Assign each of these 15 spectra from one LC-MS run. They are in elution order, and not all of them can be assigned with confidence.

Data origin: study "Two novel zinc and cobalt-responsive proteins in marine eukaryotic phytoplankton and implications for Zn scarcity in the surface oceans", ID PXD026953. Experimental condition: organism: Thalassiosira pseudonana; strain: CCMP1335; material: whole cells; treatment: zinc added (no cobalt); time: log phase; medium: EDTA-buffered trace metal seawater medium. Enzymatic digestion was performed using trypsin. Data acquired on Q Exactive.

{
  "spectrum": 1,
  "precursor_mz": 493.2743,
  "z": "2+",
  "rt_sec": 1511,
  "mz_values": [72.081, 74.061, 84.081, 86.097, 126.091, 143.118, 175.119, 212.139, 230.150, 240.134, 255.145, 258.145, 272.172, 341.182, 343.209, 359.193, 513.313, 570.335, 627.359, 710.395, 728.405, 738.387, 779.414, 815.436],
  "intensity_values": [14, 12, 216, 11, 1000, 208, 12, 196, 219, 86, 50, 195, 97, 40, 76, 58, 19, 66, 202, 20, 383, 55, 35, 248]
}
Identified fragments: {"175.119": "y1", "627.359": "y5", "728.405": "y6", "258.145": "b3", "359.193": "b4", "710.395": "y6-H2O", "240.134": "b3-H2O", "341.182": "b4-H2O", "230.150": "a3", "74.061": "imm. T", "86.097": "imm. L/I"}
Hits: {"SGLTQIPNR": "60%", "SGLTQINPR": "15%", "anything else": "25%"}
The order of two neighbouring residues is in doubt.

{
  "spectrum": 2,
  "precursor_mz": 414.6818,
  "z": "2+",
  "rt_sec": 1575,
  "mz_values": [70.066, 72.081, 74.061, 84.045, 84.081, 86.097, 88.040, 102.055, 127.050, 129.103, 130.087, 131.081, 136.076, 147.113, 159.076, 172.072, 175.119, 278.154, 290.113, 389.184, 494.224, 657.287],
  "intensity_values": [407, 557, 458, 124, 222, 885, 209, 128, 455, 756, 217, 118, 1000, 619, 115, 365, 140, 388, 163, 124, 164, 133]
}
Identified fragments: {"147.113": "y1", "278.154": "y2", "494.224": "y4", "657.287": "y5", "172.072": "b2", "129.103": "y1-H2O", "130.087": "y1-NH3", "389.184": "y3-H2O", "84.045": "imm. E-H2O", "84.081": "imm. K-NH3", "102.055": "imm. E", "136.076": "imm. Y"}
Hits: {"GNYSEMK": "85%", "anything else": "15%"}
Calculated mass: 827.3484 Da; Mass error: +0.8 ppm; Matched intensity: 55%; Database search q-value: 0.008

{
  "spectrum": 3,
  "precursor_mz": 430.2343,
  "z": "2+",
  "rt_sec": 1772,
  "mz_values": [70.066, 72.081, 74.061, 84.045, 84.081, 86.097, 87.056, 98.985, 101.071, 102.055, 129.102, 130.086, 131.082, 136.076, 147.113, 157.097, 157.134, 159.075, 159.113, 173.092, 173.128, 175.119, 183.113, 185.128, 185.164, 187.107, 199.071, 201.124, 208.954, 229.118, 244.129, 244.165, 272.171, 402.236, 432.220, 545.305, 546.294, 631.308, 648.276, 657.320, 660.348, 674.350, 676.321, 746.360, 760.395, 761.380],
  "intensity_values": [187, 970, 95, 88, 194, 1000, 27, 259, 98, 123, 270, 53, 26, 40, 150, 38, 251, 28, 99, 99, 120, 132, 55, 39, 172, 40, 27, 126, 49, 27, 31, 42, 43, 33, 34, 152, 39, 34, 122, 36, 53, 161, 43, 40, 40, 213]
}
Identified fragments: {"175.119": "y1", "432.220": "y3", "545.305": "y4", "760.395": "y7", "157.097": "b2", "244.129": "b3", "129.102": "a2", "131.082": "internal-SA-CO", "157.134": "internal-AI-CO", "159.075": "internal-SA", "185.128": "internal-AI", "72.081": "imm. V", "84.045": "imm. E-H2O", "86.097": "imm. L/I", "101.071": "imm. Q", "102.055": "imm. E"}
Hits: {"VGSAIQER": "80%", "anything else": "20%"}

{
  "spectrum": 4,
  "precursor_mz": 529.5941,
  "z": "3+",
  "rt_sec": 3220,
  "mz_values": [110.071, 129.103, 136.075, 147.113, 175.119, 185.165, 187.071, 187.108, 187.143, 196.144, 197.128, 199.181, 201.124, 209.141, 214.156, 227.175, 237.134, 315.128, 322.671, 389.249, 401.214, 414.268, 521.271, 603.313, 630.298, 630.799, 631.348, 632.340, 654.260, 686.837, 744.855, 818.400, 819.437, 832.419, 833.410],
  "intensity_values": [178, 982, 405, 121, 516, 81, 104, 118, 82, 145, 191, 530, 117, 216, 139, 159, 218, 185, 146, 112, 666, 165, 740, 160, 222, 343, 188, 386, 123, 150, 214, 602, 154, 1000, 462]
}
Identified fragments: nothing assigned
Hits: unidentified

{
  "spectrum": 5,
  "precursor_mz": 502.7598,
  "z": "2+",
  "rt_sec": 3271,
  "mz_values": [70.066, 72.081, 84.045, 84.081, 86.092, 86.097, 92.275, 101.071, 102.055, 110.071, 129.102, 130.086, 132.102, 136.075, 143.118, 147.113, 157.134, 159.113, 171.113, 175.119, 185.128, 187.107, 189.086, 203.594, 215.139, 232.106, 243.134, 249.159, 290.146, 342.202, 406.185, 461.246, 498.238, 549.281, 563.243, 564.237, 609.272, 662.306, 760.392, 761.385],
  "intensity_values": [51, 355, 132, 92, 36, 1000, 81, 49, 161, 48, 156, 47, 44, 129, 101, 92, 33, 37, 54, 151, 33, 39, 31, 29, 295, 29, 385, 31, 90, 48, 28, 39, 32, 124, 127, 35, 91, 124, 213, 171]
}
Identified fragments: nothing assigned
Hits: no peptide assigned

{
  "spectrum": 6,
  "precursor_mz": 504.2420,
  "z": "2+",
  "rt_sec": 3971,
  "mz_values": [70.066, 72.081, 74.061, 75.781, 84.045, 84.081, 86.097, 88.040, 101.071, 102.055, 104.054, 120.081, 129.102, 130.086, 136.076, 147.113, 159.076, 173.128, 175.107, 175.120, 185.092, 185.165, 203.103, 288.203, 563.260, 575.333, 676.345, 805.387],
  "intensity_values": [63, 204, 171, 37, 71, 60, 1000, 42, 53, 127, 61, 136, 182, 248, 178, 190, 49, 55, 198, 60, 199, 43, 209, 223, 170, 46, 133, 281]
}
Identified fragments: nothing assigned
Hits: unknown

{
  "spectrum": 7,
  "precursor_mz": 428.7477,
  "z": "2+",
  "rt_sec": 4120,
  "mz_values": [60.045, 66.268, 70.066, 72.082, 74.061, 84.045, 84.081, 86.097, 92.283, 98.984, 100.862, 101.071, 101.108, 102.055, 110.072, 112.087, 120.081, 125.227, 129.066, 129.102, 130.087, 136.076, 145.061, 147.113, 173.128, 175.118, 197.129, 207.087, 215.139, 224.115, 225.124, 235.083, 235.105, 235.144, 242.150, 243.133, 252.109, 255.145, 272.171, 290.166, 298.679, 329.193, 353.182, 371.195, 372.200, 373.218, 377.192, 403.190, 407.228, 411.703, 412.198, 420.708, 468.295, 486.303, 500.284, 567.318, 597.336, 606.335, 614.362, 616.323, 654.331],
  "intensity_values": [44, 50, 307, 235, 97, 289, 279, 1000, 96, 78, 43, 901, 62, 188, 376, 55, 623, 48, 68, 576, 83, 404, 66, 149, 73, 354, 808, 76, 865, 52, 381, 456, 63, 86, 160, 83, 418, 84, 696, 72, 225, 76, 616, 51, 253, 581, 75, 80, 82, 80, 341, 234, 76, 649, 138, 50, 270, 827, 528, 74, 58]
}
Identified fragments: {"175.118": "y1", "272.171": "y2", "373.218": "y3", "486.303": "y4", "614.362": "y5", "243.133": "b2", "371.195": "b3", "255.145": "y2-NH3", "468.295": "y4-H2O", "235.144": "y4-NH3++", "597.336": "y5-NH3", "298.679": "y5-H2O++", "225.124": "b2-H2O", "353.182": "b3-H2O", "567.318": "b5-H2O", "102.055": "a1", "215.139": "a2", "242.150": "internal-LQ", "70.066": "imm. P", "74.061": "imm. T", "84.045": "imm. E-H2O", "86.097": "imm. L/I", "101.071": "imm. Q", "112.087": "imm. R-NH3"}
Hits: {"ELQLTPR": "80%", "anything else": "20%"}

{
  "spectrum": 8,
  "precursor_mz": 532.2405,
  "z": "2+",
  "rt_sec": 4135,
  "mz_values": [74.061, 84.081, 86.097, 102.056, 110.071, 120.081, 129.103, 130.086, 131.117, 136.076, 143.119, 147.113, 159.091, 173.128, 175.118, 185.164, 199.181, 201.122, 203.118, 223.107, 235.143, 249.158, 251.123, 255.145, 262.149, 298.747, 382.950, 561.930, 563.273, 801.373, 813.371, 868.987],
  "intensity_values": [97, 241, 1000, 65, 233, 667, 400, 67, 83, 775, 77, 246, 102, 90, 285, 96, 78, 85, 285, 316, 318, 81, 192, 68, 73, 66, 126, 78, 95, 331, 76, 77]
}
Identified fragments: nothing assigned
Hits: no peptide assigned

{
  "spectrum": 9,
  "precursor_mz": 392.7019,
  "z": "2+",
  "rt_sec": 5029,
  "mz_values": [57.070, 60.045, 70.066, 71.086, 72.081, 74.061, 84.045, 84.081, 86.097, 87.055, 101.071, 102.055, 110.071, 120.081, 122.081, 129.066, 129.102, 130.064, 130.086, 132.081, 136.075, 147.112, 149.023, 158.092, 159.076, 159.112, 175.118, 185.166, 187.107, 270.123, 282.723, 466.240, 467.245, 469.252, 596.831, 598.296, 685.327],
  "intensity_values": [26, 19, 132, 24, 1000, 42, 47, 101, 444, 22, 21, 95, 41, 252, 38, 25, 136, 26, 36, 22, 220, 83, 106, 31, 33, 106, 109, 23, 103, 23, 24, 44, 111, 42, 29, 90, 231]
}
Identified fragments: nothing assigned
Hits: unknown

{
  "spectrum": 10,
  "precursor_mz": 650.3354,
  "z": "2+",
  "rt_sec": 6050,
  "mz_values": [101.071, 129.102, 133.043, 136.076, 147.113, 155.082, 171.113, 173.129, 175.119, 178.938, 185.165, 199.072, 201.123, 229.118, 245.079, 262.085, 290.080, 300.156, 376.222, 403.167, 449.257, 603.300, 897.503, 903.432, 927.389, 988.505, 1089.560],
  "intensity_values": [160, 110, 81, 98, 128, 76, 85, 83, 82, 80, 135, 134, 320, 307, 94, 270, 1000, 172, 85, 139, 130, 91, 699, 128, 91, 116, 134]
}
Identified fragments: {"147.113": "y1", "376.222": "y4", "897.503": "y9", "449.257": "y9++", "290.080": "b2", "403.167": "b3", "129.102": "y1-H2O", "133.043": "a1", "262.085": "a2"}
Hits: {"C[Carbamidomethyl]EIPPDVLAASK": "75%", "anything else": "25%"}

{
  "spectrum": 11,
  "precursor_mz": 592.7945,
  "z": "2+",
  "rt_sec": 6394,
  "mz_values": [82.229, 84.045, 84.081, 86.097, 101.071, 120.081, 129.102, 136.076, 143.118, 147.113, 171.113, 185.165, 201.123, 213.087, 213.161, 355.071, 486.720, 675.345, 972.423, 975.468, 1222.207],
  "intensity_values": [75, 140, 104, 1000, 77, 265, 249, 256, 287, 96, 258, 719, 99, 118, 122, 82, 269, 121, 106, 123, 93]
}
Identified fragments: nothing assigned
Hits: unidentified

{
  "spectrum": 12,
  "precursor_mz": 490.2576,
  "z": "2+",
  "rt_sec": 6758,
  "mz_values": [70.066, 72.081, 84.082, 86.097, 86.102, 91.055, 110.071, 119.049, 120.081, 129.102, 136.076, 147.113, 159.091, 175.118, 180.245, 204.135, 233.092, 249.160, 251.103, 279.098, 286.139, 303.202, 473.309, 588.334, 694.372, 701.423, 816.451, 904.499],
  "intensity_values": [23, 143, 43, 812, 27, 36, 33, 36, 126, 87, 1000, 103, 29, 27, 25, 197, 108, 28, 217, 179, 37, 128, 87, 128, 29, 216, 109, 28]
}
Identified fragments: nothing assigned
Hits: no reliable match

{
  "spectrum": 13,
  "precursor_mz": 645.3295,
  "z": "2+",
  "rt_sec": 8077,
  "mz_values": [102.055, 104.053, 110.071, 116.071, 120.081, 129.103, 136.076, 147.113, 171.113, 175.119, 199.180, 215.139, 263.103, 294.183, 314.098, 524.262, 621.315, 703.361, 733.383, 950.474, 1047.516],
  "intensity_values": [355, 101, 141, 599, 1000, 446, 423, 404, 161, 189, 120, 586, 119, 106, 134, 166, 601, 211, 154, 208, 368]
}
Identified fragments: nothing assigned
Hits: no reliable match

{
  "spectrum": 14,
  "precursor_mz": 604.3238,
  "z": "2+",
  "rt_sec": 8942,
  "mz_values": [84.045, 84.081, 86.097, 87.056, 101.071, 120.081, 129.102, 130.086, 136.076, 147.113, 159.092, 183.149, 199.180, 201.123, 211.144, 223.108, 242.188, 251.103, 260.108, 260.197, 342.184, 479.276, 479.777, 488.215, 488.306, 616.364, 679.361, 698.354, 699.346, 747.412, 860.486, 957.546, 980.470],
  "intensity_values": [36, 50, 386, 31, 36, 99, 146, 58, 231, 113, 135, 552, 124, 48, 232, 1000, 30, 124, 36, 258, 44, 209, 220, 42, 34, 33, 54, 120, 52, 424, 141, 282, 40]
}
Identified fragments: nothing assigned
Hits: no reliable match

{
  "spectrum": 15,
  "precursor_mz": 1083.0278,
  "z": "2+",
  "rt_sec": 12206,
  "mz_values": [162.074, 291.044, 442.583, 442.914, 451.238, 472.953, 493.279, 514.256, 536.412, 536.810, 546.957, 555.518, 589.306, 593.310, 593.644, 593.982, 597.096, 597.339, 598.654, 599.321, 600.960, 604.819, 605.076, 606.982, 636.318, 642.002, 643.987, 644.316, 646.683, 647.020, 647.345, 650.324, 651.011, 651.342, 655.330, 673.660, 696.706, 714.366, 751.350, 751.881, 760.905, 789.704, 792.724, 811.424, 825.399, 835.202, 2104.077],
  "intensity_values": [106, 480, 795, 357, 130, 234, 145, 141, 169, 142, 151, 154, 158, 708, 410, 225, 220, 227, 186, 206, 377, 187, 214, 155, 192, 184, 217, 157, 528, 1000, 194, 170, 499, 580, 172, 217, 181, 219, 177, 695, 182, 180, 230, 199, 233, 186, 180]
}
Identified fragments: nothing assigned
Hits: no confident match